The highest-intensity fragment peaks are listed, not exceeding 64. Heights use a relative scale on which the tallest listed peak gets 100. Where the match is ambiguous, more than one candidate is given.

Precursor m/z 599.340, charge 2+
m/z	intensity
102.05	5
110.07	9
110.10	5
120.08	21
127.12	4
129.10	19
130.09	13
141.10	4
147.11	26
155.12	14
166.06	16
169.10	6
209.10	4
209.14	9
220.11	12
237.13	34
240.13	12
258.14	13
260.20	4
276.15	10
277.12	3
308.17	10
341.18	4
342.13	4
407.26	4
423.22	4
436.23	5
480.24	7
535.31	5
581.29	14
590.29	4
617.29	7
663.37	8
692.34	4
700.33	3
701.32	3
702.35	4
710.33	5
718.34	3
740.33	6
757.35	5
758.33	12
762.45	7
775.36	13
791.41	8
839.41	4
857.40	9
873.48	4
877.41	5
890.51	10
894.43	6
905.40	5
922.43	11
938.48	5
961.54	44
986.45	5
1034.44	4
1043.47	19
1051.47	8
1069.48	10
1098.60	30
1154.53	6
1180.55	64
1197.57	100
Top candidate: VHAQVQQFLK
Confidence: near certain, 99%
Also possible: n/a
Mods: none | Elemental formula: C55H88N16O14 | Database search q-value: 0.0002 | Precursor neutral mass: 1196.665 Da | Stretches of unproven order: V5-Q7
Peaks accounted for:
ion	m/z
y8	961.54
b2	237.13
y9	1098.60
y1	147.11
imm F	120.08
y1-H2O	129.10
y1-NH3	130.09
y7	890.51
b3	308.17
a2	209.14
imm H	110.07
b7	791.41
y6	762.45
b4	436.23
b8	938.48
y2	260.20
y3	407.26
y7-NH3	873.48

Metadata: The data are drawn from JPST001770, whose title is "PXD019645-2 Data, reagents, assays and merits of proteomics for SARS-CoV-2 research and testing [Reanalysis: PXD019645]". Digestion enzyme: trypsin. Measurements were performed with Orbitrap Fusion Lumos as the instrument.